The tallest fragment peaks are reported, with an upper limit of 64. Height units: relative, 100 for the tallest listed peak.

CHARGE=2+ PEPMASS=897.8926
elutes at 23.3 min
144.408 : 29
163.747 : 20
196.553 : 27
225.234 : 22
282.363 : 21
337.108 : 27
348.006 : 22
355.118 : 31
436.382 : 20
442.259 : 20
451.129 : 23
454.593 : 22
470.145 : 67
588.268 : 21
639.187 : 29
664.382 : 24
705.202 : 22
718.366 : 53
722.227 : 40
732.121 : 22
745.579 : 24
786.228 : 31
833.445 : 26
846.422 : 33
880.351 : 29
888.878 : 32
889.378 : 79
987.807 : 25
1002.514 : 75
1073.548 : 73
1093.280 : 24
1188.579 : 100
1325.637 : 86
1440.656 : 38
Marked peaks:
* 718.366 = y6
* 846.422 = y7
* 1002.514 = y9
* 1073.548 = y10
* 1188.579 = y11
* 1325.637 = y12
* 1440.656 = y13
* 355.118 = b3
* 470.145 = b4
* 722.227 = b6
* 337.108 = b3-H2O
* 888.878 = parent-H2O(2+)
* 889.378 = parent-NH3(2+)
Sequences that fit:
  C[+57.0215]GHDHDAGVQC[+57.0215]AAQIR, probability 0.90
Chemical formula: C70H111N27O25S2
Theoretical neutral mass: 1793.7686 Da
Error: +1.1 ppm
Explained intensity: 59%
Bond coverage: 7 of 15
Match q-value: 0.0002
Protein: Soluble scavenger receptor cysteine-rich domain-containing protein SSC5D (LOC115573554, A0A671VY82)
Taxon: Sparus aurata
Neutral mass: 1793.771 Da
Order taken from the database: C1-H3, G8-V9, C11-R16

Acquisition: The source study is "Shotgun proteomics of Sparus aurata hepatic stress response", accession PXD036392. The sample was obtained from Sparus aurata. For digestion, trypsin was used. Recorded on Q Exactive.